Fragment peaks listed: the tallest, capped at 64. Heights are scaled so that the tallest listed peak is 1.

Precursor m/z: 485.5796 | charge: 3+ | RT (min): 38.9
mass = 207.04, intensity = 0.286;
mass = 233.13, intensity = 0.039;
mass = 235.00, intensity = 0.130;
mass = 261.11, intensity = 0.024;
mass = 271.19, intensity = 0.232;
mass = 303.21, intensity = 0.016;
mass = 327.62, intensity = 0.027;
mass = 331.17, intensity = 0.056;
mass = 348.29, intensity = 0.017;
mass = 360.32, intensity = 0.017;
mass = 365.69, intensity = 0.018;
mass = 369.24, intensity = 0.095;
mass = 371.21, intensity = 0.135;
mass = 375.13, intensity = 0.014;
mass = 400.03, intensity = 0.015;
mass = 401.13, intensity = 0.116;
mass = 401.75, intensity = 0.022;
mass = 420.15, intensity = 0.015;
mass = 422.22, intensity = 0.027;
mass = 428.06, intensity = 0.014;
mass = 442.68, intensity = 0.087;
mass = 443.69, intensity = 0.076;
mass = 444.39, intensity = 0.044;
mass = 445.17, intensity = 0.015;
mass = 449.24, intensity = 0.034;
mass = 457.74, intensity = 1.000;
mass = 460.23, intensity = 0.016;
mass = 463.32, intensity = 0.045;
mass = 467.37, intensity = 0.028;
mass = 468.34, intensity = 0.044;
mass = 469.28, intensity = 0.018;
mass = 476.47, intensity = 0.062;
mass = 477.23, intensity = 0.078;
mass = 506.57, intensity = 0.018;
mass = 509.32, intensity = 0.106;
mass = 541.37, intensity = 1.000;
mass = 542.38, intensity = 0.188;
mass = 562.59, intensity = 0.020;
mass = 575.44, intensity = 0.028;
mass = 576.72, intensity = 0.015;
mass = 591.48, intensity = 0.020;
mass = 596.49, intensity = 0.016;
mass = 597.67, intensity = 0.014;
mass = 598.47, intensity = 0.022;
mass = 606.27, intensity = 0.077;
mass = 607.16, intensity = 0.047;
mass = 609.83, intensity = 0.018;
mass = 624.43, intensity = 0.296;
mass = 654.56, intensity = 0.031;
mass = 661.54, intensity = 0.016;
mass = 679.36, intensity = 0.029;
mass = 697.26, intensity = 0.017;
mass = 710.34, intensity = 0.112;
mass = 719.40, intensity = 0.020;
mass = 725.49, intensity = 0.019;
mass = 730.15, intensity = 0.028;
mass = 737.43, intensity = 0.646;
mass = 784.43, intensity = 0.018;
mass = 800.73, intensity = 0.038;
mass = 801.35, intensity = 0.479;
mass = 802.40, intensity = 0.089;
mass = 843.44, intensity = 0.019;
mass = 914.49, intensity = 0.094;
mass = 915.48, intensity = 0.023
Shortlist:
1) NQDDEQAIPLGVR (0.99)
PTMs: none
Chemical formula: C60H99N19O23
Share of listed intensity explained: 53%
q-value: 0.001
Marked peaks:
- 271.19: y5²⁺
- 331.17: y3
- 401.13: b7²⁺
- 444.39: y4
- 457.74: b8²⁺
- 541.37: y5
- 542.38: y5+i
- 591.48: b11²⁺
- 654.56: y6
- 730.15: b6
- 801.35: b7
- 802.40: b7+i
- 914.49: b8
- 915.48: b8+i

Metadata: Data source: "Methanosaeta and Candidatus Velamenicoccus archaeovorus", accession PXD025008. Recorded for this sample: run type: fraction series; organism: Methanosaeta and Candidatus Velamenicoccus archaeovorus (enrichment culture); material: cells; medium: methanogenic medium with limonene as carbon source; fraction: gel slice 10. Digestion: trypsin. Note that the data were acquired on LTQ Orbitrap Velos with CID fragmentation. Fragments were measured at unit resolution, so match them within 0.5 m/z.